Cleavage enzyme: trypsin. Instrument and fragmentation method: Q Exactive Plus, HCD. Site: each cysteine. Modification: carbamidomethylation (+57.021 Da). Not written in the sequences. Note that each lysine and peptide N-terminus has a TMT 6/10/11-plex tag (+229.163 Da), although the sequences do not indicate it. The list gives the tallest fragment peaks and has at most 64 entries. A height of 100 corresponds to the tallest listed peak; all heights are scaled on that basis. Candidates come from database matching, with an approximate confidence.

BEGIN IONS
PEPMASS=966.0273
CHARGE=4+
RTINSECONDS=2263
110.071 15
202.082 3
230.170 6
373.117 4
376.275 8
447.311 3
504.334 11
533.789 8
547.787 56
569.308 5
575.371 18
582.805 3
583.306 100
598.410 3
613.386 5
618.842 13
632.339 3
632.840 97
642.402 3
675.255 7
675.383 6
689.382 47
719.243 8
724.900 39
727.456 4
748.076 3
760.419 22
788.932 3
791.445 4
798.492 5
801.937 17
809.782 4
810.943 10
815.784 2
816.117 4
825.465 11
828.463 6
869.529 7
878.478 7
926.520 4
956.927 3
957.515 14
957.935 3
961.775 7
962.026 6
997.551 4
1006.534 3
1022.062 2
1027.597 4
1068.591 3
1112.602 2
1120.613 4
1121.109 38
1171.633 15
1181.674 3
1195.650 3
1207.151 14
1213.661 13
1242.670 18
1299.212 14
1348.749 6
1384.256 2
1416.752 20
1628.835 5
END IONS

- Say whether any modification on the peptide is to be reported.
  No.

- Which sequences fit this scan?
  AEIVGEEHAVIAATPTGKPDPAELQSTDAGAK (0.99)

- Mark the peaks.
  y1+ 376.28, y2+ 447.31, y3+ 504.33, y4+ 575.37, y6+ 791.45, y7+ 878.48, y8+ 1006.53, y12+ 1416.75, y14+ 1628.84, y16++ 1022.06, y18++ 1121.11, y19++ 1171.63, y20++ 1207.15, y21++ 1242.67, y22++ 1299.21, y23++ 1348.75, y24++ 1384.26, b4+ 642.40, b6+ 828.46, b7+ 957.52, b8++ 547.79, b9++ 583.31, b10++ 632.84, b11++ 689.38, b12++ 724.90, b13++ 760.42, b14++ 810.94, b20+++ 815.78, y18-NH3++ 1112.60, b14-H2O++ 801.94, precursor-NH3++++ 961.78, int PTGK 613.39, int PTGKPD 825.47, Imm-H 110.07, tag ion 230.17, b20+++ isotope 816.12, precursor-NH3++++ isotope 962.03

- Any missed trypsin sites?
  Zero.

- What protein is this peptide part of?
  N-acetylmuramoyl-L-alanine amidase (DQK91_03325, A0A6P1ZKT7), residues 172 to 203.

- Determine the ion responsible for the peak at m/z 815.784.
  The peak at m/z 815.784 comes from b20+++, that is, the first 20 residues (AEIVGEEHAVIAATPTGKPD), charge 3+.

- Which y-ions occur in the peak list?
  y1, y2, y3, y4, y6, y7, y8, y12, y14, y16, y18, y19, y20, y21, y22, y23 and y24.